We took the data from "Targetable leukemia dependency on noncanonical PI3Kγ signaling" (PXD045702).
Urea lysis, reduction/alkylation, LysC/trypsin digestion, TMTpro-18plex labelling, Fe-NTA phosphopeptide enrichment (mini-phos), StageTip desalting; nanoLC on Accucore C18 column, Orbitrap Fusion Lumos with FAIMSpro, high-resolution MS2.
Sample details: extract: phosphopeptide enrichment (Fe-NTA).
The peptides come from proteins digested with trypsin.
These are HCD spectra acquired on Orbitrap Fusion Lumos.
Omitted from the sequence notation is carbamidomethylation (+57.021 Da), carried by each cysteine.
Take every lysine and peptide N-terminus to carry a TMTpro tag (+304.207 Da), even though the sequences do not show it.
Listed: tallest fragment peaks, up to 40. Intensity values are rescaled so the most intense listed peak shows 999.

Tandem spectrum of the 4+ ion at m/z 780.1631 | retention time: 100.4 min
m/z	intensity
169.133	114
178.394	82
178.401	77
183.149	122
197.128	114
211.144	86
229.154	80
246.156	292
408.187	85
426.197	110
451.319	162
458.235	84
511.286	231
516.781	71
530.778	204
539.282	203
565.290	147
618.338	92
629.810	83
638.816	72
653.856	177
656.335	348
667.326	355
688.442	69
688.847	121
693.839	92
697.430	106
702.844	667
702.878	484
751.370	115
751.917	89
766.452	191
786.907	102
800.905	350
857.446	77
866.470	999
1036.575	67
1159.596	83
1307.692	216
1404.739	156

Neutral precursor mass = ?
Result 3116.623 Da; calc: (m/z − 1.00728) × 4.

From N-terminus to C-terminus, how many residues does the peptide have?
28 residues long.

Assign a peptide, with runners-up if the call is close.
#1 AALHS(ph)PVSEGAPVIPPSSGLPLPTPDAR: 0.99

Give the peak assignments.
169.133 -> internal PV-CO | 183.149 -> internal IP-CO | 197.128 -> internal PV | 211.144 -> internal IP | 246.156 -> y2 | 426.197 -> internal PPSSG | 458.235 -> y4 | 530.778 -> b7²⁺ | 539.282 -> internal PPSSGL | 565.290 -> b8-H2O²⁺ | 618.338 -> b10-H3PO4²⁺ | 629.810 -> b9-H2O²⁺ | 638.816 -> b9²⁺ | 653.856 -> b11-H3PO4²⁺ | 656.335 -> y6 | 667.326 -> b10²⁺ | 693.839 -> b11-H2O²⁺ | 697.430 -> b4 | 702.844 -> b11²⁺ | 702.878 -> y14²⁺ | 751.370 -> b12²⁺ | 751.917 -> b13-H3PO4²⁺ | 766.452 -> b5-H3PO4 | 800.905 -> b13²⁺ | 857.446 -> b14²⁺ | 866.470 -> y8 | 1036.575 -> y10 | 1307.692 -> y13 | 1404.739 -> y14

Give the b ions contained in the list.
b4, b7, b9, b10, b11, b12, b13 and b14.

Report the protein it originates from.
Sphingosine kinase 2 (SPHK2, Q9NRA0), residues 480 to 507.